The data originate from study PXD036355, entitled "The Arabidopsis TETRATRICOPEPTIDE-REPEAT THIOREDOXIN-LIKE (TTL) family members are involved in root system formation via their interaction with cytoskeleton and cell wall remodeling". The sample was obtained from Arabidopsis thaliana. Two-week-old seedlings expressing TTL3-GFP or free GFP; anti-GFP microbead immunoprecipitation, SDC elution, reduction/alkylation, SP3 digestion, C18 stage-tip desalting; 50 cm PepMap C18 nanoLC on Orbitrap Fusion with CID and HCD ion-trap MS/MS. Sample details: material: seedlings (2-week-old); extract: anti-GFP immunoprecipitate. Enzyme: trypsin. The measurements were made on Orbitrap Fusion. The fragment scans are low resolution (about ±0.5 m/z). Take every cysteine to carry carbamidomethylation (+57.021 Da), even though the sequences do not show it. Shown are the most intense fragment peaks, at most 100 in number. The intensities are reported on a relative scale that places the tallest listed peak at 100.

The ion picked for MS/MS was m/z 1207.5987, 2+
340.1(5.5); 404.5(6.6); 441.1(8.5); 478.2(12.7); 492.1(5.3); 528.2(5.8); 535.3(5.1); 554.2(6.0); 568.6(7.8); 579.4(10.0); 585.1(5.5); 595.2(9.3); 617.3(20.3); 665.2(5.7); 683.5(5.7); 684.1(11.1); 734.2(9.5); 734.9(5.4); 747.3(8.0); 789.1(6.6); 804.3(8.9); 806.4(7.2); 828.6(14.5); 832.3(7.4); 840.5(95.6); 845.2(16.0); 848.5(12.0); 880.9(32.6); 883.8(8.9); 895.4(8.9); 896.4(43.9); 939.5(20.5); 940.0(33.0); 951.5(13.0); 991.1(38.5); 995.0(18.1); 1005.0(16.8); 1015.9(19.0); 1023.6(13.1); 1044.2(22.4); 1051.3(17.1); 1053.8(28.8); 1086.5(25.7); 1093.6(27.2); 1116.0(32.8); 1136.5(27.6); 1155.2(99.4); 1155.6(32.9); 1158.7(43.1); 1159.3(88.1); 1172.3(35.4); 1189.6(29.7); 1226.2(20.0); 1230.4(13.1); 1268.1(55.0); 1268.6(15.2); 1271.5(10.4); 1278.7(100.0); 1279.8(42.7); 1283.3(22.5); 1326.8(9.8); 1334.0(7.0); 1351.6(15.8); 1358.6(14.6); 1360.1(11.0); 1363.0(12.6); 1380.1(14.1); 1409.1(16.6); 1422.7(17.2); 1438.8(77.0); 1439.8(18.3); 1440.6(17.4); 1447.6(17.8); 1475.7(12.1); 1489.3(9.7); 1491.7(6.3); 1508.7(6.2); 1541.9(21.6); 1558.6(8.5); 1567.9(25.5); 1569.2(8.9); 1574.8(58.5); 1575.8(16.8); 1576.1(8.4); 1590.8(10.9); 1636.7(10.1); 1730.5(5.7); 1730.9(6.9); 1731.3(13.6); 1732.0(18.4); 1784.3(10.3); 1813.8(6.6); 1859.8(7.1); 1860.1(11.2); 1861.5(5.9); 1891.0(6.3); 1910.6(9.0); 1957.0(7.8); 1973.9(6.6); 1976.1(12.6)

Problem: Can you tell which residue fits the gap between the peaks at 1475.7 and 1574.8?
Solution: The match is valine (V): gap 99.1, residue mass 99.1.

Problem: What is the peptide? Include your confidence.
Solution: IEAAGIEYECPELVGNTQPVPK, secure

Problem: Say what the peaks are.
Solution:
1278.7 y(12)
840.5 y(8)
1438.8 y(13)
1574.8 b(14)
1279.8 y(12) M+1
1136.5 b(10)
1086.5 y(20)++
1567.9 y(14)
939.5 y(9)
1439.8 y(13) M+1
1051.3 y(19)++
1575.8 b(14) M+1
1475.7 b(13)
1957.0 b(18)-H2O
568.6 y(5)
1730.9 y(15)

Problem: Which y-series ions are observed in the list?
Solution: y5, y8, y9, y12, y13, y14, y15, y19 and y20.